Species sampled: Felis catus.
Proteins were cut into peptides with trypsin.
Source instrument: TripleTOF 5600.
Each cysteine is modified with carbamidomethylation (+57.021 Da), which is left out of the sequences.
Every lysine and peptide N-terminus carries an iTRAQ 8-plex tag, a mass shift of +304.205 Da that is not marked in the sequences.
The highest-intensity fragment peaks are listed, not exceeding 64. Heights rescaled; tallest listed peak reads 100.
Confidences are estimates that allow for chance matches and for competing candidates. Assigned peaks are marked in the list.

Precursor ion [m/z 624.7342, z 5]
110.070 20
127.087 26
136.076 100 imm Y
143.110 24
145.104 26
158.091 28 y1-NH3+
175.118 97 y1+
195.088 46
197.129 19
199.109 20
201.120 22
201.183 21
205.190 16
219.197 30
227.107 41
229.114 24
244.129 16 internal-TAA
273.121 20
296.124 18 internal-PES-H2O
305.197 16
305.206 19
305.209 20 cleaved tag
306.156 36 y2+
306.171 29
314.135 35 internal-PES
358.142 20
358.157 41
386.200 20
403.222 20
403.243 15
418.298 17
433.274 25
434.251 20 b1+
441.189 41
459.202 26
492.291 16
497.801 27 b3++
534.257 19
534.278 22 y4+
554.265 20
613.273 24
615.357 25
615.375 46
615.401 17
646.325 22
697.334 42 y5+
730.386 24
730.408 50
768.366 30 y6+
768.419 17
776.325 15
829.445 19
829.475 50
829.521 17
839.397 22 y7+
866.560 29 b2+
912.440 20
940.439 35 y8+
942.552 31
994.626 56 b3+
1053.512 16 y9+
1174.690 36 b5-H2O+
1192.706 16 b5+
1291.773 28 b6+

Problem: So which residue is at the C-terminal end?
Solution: R, arginine.

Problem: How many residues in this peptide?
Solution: Residues: 22.

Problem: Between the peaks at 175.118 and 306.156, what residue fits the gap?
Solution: A gap of 131.038 fits methionine (M), residue mass 131.040.

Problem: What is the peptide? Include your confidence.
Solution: EKQPTVPESLADYITAAYVEMR
Probability correct: 99%

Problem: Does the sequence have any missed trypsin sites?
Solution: 1, namely after K2.

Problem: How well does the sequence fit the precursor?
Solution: The computed m/z is 624.7367; the error is therefore -4.0 ppm.

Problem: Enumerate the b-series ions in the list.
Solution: b1, b2, b3, b5 and b6.